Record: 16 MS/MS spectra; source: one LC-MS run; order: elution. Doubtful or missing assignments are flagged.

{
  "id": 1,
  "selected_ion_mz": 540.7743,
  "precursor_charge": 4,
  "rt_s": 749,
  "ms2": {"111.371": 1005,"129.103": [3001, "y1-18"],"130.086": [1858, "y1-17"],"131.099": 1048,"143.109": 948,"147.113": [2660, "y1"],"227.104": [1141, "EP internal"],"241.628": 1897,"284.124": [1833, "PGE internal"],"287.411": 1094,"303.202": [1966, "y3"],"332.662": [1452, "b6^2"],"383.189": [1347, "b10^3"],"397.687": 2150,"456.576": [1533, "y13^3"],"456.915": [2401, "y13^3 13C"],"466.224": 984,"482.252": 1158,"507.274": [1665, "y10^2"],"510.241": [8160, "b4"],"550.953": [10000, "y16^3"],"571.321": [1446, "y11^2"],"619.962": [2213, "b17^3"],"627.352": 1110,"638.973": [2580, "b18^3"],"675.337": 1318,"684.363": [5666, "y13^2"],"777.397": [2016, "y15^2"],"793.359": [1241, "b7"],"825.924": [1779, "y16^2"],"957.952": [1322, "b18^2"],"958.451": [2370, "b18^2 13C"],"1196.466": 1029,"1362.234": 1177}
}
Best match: RDTHPGEPEKPPRSSAN(deam)GVK, fairly confident, 85%; else something unlisted, doubtful, 15%
Formula: C90H146N30O32; Precursor error: -1.8 ppm; From protein: Myelin expression factor 2 (Myef2, Q8C854); Position in protein: 25-44; Taxon: Mus musculus; Residues the ladder does not order: R1-H4, P8-E9, P11-N17

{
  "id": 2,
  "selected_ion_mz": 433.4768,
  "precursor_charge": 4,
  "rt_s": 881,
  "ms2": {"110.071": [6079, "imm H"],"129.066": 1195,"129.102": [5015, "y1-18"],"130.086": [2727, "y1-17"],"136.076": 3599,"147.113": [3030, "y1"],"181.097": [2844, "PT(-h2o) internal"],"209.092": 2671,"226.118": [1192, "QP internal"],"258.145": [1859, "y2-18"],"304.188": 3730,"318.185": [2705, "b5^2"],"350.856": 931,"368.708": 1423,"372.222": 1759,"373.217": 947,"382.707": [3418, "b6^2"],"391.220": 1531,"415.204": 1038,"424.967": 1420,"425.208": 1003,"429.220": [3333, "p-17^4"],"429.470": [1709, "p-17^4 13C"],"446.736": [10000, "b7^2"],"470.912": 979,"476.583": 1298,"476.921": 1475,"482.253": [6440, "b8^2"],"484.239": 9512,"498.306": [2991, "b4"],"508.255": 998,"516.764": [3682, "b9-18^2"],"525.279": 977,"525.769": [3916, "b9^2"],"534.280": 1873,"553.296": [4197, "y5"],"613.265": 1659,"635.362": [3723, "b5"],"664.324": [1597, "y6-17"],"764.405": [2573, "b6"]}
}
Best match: LRVEHEQASQPT(-h2o)PEK, leaning, 70%; else LRVEHEQASQPTPE(-h2o)K, doubtful, 15%
From protein: Dystrobrevin alpha (Dtna, Q9D2N4); Position in protein: 490-504; Taxon: Mus musculus

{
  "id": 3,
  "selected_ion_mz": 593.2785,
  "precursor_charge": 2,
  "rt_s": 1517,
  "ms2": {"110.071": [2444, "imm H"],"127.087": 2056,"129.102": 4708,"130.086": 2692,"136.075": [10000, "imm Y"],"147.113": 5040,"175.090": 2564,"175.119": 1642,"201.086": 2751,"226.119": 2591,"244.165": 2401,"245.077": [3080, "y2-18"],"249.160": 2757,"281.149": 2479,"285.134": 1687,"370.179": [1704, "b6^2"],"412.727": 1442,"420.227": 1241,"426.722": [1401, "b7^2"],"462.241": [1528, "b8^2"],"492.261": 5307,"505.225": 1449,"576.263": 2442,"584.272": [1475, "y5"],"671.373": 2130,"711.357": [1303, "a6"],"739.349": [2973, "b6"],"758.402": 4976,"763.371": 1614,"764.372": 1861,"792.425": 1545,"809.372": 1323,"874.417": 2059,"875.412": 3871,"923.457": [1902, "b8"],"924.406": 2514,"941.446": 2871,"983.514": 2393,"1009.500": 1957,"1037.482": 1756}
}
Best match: YSTHLHLAED, tentative, 45%; else something unlisted, tentative, 55%

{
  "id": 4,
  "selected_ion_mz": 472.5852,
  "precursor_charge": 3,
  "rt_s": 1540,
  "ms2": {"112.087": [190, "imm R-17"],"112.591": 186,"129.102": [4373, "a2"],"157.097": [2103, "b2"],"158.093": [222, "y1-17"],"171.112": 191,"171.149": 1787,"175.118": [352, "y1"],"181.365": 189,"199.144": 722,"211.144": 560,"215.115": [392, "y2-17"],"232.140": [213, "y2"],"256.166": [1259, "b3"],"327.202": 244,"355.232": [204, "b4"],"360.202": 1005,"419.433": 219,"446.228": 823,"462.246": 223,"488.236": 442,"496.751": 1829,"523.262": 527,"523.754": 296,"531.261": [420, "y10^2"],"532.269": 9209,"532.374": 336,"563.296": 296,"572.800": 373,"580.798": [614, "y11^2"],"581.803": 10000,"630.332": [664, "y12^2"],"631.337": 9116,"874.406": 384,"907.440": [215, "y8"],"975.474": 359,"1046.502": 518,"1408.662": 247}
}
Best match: GVVVAT(-h2o)GDRTVM(ox)GR, doubtful, 35%; else something unlisted, leaning, 65%

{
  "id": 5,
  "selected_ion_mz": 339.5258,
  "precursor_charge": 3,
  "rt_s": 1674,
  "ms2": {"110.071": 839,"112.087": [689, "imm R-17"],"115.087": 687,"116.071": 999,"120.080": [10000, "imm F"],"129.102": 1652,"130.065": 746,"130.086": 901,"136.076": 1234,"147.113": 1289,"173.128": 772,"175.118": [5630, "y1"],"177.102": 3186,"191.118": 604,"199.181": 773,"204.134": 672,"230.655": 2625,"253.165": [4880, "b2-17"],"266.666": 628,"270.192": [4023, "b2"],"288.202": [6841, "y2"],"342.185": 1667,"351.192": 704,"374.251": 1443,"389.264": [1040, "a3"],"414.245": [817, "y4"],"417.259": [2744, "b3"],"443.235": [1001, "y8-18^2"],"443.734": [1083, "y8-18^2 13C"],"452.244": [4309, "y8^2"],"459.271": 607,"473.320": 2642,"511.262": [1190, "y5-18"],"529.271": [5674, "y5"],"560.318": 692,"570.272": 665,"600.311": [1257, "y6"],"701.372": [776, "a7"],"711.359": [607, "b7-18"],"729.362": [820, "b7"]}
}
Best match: LRFADGS(-h2o)IR, leaning, 65%; else LRFAD(-h2o)GSIR, doubtful, 25%

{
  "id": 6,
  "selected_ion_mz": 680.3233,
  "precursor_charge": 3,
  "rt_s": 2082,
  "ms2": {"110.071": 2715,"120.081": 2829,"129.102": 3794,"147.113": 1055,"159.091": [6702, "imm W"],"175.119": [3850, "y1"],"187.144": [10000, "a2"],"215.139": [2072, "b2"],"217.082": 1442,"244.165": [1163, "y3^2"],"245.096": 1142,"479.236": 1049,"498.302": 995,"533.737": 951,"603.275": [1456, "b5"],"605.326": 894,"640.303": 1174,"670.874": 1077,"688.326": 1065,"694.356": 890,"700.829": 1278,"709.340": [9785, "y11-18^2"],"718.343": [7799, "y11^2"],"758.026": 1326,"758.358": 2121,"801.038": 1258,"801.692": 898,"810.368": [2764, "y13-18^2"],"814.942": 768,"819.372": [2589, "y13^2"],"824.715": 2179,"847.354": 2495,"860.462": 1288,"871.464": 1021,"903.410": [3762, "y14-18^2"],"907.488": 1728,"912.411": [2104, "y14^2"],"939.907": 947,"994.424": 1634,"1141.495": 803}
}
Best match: TLWSDPGVQEC(cam)YDRRR selected as M+1, leaning, 80%; else something unlisted, doubtful, 20%

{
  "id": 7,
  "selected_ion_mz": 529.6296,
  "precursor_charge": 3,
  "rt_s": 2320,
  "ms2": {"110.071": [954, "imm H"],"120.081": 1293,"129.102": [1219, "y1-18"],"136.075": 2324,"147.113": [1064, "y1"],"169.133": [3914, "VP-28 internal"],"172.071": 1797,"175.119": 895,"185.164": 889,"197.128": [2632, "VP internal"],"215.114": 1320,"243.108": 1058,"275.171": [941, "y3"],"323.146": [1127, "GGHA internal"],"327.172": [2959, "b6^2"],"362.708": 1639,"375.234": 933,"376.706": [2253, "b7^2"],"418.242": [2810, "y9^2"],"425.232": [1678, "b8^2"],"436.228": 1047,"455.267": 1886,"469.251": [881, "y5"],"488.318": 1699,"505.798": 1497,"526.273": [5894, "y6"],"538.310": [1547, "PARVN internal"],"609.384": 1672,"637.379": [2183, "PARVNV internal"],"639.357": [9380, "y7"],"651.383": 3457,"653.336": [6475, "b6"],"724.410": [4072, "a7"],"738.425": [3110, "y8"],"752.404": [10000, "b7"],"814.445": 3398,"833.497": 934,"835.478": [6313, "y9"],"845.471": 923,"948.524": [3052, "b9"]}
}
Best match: DPARVNVPVIGGHAGK, confident, 99%
Formula: C69H115N23O20; Precursor error: -1.2 ppm; Residues the ladder does not order: D1-N6, G12-H13, A14-G15

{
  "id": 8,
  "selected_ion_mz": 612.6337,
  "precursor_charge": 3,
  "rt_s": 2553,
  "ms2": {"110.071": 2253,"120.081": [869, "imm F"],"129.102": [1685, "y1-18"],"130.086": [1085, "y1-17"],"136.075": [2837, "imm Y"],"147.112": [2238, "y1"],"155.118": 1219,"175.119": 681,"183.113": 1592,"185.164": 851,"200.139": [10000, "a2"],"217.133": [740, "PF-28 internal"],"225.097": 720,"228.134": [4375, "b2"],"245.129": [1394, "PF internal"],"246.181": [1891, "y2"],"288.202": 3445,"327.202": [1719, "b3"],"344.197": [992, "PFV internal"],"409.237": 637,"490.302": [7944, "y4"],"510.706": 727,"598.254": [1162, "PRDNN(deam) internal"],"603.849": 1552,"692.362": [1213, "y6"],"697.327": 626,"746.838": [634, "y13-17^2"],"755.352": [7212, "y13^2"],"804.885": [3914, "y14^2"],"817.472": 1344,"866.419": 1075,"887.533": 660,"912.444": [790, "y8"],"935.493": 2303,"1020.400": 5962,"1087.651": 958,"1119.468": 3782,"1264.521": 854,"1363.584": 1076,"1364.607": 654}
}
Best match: NLVPRDNN(deam)GYSDPFVK, leaning, 80%; else NLVPRDN(deam)NGYSDPFVK, doubtful, 5%; else something unlisted, doubtful, 15%

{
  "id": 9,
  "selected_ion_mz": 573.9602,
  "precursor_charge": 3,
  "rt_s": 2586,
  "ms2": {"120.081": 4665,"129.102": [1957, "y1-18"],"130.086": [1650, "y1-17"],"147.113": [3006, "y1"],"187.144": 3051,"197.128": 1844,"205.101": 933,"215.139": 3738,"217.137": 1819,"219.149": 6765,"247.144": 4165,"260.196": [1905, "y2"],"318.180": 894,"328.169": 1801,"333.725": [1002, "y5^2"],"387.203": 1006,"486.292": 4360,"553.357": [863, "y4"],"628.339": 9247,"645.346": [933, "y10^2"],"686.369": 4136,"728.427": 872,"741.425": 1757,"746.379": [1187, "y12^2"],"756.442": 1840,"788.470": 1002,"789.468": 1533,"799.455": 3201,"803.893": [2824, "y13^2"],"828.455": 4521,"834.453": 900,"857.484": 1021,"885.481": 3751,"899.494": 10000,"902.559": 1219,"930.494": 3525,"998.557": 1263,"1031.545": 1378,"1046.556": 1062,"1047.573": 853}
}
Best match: LDSDHLEEDIHRLK, fairly confident, 90%
Formula: C73H118N22O26; Precursor error: +0.0 ppm; Residues the ladder does not order: S3-D4, H5-D9, H11-R12

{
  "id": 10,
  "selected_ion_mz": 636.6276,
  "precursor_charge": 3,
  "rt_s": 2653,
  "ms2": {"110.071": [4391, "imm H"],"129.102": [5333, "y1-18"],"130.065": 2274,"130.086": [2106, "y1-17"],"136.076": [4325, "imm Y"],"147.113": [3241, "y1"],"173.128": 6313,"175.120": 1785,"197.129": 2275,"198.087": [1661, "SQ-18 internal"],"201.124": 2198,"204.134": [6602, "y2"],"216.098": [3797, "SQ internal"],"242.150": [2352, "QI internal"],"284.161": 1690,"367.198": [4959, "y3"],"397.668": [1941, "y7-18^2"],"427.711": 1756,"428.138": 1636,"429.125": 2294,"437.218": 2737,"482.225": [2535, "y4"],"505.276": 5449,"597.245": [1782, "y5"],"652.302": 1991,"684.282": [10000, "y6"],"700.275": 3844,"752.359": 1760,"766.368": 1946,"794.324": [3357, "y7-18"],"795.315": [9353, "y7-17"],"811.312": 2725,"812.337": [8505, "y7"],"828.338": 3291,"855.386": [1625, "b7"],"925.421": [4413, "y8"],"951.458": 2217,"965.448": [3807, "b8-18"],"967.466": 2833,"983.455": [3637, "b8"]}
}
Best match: W(diox)LHGLESQIQSDDYGK, leaning, 80%; else something unlisted, doubtful, 20%

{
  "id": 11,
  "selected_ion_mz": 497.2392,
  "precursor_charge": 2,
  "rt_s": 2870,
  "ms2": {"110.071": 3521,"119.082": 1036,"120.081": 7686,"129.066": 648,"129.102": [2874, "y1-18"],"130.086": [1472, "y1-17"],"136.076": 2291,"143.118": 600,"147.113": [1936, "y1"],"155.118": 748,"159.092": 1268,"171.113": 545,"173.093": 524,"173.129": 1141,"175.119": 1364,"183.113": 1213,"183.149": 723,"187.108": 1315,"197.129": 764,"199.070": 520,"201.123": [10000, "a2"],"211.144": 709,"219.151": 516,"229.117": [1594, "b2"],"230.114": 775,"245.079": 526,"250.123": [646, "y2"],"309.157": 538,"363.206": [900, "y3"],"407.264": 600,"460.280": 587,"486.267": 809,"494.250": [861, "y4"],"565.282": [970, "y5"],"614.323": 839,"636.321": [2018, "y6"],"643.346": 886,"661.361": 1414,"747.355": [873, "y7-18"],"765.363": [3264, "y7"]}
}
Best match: DLEAAMLCK, confident, 99%
Formula: C41H72N10O14S2; Precursor error: -3.3 ppm; From protein: [F-actin]-monooxygenase MICAL3 (Mical3, Q8CJ19); Position in protein: 1978-1986; Taxon: Mus musculus; Residues the ladder does not order: D1-L2

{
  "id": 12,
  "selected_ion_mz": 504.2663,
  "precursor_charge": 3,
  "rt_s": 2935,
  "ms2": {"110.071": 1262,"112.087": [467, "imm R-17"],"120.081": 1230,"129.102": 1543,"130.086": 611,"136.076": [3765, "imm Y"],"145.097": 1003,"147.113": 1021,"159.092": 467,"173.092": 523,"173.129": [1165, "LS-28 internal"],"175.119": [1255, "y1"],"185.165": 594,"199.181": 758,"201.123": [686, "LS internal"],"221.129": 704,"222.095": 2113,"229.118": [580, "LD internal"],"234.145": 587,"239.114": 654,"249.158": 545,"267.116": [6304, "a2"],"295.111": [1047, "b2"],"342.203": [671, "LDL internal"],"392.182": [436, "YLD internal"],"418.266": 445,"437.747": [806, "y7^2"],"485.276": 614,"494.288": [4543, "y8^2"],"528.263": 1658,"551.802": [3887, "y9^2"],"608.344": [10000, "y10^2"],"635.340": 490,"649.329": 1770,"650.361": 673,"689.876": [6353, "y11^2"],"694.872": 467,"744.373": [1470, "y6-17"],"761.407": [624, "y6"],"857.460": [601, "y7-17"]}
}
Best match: MYLDLLSQSQRR selected as M+1, confident, 99%
Formula: C64H108N20O20S; Residues the ladder does not order: S7-R11

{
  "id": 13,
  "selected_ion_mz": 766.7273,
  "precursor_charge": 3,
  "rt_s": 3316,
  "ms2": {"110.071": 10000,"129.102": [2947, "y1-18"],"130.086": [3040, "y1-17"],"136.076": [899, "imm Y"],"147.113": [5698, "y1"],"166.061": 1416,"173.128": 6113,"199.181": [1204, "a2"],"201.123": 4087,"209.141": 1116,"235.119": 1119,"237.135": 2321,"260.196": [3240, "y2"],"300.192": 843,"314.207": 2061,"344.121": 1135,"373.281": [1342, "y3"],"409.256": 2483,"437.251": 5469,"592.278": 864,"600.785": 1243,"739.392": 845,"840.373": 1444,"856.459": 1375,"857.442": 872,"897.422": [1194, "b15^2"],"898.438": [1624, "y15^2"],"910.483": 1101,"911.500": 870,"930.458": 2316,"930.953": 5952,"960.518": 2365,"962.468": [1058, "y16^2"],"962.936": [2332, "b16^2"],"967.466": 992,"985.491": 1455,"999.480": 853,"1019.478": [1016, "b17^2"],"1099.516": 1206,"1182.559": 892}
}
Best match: LIFQSC(cam)DYKAFYLGSMLIK selected as M+1, leaning, 75%; else something unlisted, doubtful, 25%

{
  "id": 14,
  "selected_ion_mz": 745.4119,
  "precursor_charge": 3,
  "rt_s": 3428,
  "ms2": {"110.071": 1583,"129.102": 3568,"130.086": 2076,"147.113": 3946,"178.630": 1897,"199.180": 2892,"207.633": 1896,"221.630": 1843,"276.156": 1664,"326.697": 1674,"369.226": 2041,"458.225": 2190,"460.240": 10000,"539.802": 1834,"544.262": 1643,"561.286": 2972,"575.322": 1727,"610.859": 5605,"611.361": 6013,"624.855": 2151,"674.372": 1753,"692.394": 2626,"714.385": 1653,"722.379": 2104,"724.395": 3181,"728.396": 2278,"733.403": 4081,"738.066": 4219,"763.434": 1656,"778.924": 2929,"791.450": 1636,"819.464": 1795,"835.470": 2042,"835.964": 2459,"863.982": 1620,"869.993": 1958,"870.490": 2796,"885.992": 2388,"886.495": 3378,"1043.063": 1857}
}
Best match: no confident match

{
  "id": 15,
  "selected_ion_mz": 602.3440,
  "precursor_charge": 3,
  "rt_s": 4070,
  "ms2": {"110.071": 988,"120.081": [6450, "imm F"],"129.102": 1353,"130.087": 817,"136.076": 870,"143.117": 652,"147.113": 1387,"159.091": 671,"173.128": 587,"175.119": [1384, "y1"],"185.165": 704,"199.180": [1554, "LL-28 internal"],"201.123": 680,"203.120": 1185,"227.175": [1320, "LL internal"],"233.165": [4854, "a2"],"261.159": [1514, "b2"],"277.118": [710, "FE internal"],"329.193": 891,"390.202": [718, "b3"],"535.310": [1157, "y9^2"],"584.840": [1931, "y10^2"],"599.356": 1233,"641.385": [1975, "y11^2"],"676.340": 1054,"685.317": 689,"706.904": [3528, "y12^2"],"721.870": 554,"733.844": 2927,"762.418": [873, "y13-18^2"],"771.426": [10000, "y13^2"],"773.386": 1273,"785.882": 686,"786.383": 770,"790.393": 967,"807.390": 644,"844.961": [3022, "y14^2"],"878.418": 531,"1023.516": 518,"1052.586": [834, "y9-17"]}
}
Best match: LFEMLVSEARQPLLR selected as M+3, fairly confident, 90%
Formula: C81H136N22O22S; Residues the ladder does not order: S7-L14

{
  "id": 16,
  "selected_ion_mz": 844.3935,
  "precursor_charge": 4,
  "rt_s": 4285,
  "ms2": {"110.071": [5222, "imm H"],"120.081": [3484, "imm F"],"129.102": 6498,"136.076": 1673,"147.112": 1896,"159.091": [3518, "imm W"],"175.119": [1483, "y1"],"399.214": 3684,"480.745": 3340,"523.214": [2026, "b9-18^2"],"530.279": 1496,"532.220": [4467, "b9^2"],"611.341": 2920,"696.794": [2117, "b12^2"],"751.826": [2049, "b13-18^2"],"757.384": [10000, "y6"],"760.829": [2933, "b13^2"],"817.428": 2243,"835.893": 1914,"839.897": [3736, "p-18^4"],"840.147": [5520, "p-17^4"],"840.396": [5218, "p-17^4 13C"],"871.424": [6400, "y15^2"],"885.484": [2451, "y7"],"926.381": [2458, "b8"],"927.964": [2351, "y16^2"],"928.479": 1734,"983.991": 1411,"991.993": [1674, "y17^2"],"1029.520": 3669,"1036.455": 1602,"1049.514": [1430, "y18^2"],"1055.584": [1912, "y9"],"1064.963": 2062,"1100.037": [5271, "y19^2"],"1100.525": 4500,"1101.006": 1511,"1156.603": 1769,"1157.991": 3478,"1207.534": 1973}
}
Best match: EGSSHNWQHITDQIGMFCFTGLKPEQVER, fairly confident, 90%
Formula: C147H220N42O46S2; Precursor error: -4.7 ppm; From protein: Aspartate aminotransferase, mitochondrial (Got2, P05202); Position in protein: 365-393; Taxon: Mus musculus; Residues the ladder does not order: E1-Q8, G15-T20, G21-L22, P24-E28

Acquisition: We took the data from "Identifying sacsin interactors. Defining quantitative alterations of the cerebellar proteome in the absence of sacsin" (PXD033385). Organisms in this study: Homo sapiens and Mus musculus. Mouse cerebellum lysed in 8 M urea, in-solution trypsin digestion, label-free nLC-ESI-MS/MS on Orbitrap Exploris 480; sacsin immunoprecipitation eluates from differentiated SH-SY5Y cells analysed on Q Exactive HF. The sample: strain: C57BL/6; material: cerebellum; genotype: wild type; extract: whole tissue lysate (8 M urea); method: Orbitrap Exploris 480. Cleaved with trypsin. For these spectra the fragmentation method was HCD.